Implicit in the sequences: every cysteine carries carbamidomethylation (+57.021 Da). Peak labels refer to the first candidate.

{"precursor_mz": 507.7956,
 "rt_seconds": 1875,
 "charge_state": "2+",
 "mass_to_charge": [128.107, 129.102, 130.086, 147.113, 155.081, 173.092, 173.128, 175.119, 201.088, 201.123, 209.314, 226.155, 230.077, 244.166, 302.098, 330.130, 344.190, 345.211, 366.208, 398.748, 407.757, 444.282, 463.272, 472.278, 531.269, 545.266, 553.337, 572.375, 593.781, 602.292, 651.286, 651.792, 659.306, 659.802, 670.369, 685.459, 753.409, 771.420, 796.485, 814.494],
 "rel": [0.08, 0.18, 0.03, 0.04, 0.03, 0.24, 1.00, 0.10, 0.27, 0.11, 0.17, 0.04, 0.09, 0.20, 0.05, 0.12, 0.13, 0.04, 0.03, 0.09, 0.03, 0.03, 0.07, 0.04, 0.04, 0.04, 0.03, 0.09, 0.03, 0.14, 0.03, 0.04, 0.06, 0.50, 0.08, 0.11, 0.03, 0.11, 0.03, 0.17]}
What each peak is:
147.113: y1 +K
244.166: y2 +P
345.211: y3 +T
444.282: y4 +V
572.375: y5 +K
685.459: y6 +L
814.494: y7 +E
407.757: y7 2+
472.278: y8 2+ +E
201.088: b2 +AE
330.130: b3 +E
670.369: b6 +LKV
771.420: b7 +T
129.102: y1-H2O
130.086: y1-NH3
226.155: y2-H2O
796.485: y7-H2O
398.748: y7-H2O 2+
463.272: y8-H2O 2+
753.409: b7-H2O
173.092: a2
Call: AEELKVTPK, 99%
Mods: none | Molecular formula: C45H79N11O15 | Precursor mass error: +0.9 ppm | Protein match: Methionine--tRNA ligase (metG, A0A3Q8C8S7) | Taxon: Liquorilactobacillus hordei | Observed mass: 1013.577 Da

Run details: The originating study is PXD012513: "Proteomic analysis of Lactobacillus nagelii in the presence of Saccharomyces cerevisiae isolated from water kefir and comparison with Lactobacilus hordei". Recorded for this sample: organism: Liquorilactobacillus hordei; strain: TMW 1.1822; material: whole culture cells; treatment: none (single culture); time: 10 hour; medium: water kefir medium. The digestion used trypsin. MS/MS on Q Exactive HF, fragmentation by HCD.